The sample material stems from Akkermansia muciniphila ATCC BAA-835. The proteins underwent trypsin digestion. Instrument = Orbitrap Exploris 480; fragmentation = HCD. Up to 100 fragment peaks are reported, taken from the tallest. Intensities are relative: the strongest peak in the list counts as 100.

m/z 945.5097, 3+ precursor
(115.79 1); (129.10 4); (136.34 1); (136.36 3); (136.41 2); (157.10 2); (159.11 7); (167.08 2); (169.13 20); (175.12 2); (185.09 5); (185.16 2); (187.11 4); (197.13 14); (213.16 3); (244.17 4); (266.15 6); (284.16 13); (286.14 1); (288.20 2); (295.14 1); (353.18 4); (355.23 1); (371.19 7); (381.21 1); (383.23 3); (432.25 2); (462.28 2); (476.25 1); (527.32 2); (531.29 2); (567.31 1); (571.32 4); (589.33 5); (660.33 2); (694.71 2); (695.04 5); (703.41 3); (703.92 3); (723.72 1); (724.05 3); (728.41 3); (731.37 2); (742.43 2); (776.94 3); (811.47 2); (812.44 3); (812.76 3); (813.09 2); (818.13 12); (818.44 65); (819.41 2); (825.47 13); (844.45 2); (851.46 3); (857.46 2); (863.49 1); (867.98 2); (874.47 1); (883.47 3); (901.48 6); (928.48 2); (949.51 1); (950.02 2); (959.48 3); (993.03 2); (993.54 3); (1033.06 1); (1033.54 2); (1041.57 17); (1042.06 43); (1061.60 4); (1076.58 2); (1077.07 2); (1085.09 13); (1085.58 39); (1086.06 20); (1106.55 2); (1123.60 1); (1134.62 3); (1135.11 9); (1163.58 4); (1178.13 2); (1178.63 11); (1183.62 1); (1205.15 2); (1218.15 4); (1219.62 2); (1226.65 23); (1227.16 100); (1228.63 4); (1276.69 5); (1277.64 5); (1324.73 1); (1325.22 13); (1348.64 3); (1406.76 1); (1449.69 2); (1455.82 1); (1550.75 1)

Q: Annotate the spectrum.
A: 159.11 (a2), 175.12 (y1), 187.11 (b2), 266.15 (b3-H2O), 284.16 (b3), 355.23 (a4), 383.23 (b4), 462.28 (b5-H2O), 567.31 (b6), 571.32 (y5-NH3), 589.33 (y11-H2O²⁺), 703.41 (y13²⁺), 703.92 (y13²⁺ isotope), 742.43 (y7), 867.98 (y16²⁺), 949.51 (y17²⁺), 993.03 (y18²⁺), 993.54 (y18²⁺ isotope), 1033.06 (y19-NH3²⁺), 1041.57 (y19²⁺), 1076.58 (y20-NH3²⁺), 1085.09 (y20²⁺), 1134.62 (y21²⁺), 1178.13 (y22²⁺), 1218.15 (y23-NH3²⁺), 1226.65 (y23²⁺), 1324.73 (y25²⁺)

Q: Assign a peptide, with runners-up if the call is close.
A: {"SVPVPSVSPSYNNTPLSPRIPGVTVNR": "99%"}

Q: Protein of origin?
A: Polysaccharide deacetylase (Amuc_1500, B2UL49), residues 57 to 83.

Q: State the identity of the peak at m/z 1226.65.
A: The peak at m/z 1226.65 is assigned to y23²⁺, which represents the last 23 residues (PSVSPSYNNTPLSPRIPGVTVNR), charge 2+.